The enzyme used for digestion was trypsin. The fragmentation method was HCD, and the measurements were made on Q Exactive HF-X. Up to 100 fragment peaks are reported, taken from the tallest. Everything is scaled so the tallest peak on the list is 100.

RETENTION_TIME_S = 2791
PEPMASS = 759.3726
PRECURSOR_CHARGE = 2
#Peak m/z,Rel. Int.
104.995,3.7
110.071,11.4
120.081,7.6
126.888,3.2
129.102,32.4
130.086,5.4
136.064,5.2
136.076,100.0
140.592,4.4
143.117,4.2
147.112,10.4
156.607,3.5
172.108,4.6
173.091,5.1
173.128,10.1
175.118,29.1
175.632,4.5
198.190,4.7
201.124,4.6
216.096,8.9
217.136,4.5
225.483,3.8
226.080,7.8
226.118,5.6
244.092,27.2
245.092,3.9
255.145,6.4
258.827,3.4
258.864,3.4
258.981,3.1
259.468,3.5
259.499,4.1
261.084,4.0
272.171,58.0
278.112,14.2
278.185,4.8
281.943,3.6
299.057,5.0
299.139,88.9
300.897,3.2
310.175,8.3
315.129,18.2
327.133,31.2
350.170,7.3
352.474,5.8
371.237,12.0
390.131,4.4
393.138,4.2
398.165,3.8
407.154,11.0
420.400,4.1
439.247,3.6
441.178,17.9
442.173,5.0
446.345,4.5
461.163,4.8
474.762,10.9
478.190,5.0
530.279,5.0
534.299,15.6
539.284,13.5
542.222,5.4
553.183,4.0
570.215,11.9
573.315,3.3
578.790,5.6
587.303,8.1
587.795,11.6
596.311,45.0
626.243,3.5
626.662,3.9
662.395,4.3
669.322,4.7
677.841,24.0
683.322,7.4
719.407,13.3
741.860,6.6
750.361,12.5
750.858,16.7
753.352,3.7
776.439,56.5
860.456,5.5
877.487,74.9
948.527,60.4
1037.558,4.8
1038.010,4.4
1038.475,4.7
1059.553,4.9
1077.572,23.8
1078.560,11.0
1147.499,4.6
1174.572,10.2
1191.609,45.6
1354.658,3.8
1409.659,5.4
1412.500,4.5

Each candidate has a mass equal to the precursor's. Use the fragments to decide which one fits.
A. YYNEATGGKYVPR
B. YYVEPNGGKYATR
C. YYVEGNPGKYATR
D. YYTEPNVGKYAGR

Choice A (YYNEATGGKYVPR). b and y ions matched in the spectrum: 21 for A, 6 for B, 6 for C and 6 for D.

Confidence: secure
Interpreted peaks:
imm Y	136.08
a2	299.14
y8	877.49
y9	948.53
y2	272.17
y7	776.44
y11	1191.61
y11^2	596.31
b2	327.13
y1	175.12
NE internal	244.09
y12^2	677.84
y10	1077.57
NEA internal	315.13
b3	441.18
precursor-NH3^2	750.86
y4	534.30
YN internal	278.11
y10^2	539.28
y6	719.41
precursor-H2O^2	750.36
y3	371.24
b4	570.22
y11-NH3^2	587.80
YNE internal	407.15
y9^2	474.76
y11-NH3	1174.57
TGG internal	216.10
y11-H2O^2	587.30
NE-H2O internal	226.08
y2-NH3	255.15
y8-NH3	860.46
a4	542.22
AT internal	173.09
y10-H2O^2	530.28
YNEA internal	478.19
y10-H2O	1059.55
y12-NH3^2	669.32
b10	1147.50
y5	662.40
b4-NH3	553.18
y12	1354.66
y8^2	439.25